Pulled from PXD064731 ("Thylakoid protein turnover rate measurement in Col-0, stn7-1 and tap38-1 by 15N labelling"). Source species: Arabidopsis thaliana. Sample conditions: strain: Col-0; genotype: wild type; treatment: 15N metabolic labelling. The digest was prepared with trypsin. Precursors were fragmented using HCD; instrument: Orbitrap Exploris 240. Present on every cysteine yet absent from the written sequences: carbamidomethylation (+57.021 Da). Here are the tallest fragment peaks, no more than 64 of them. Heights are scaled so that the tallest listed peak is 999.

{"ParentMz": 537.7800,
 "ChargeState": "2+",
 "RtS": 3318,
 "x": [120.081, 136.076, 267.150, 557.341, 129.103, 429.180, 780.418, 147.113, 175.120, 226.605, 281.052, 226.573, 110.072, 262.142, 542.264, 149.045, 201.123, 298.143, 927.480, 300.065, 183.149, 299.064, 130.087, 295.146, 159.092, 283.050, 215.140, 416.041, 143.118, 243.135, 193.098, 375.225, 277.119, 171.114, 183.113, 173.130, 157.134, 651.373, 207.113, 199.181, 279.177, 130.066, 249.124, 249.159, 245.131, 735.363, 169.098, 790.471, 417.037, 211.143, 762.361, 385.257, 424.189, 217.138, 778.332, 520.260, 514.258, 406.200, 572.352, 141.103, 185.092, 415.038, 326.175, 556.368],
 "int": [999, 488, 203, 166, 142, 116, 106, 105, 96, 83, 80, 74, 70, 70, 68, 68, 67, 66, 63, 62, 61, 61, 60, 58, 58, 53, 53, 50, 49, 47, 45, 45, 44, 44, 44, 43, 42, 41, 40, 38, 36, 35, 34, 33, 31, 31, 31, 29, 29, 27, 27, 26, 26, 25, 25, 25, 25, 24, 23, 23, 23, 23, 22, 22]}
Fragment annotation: {"imm(F)": 120.081, "y1-H2O": 129.103, "y1-NH3": 130.087, "imm(Y)": 136.076, "y1": 147.113, "internal EI-CO": 215.140, "internal EI": 243.135, "internal FE-CO": 249.124, "y2": 262.142, "a2": 267.150, "internal FE": 277.119, "b2": 295.146, "y3": 375.225, "internal EIY": 406.200, "b3": 424.189, "y5": 651.373, "y6": 780.418, "y7": 927.480}
Best match: FFEIYLDK
Match probability: 0.99
Other candidates: none in contention
PTMs: none | Precursor mass error: +2.0 ppm | Matched intensity: 54% | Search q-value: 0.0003 | Neutral mass: 1073.545 Da | Order not fixed by the main ion series: I4-Y5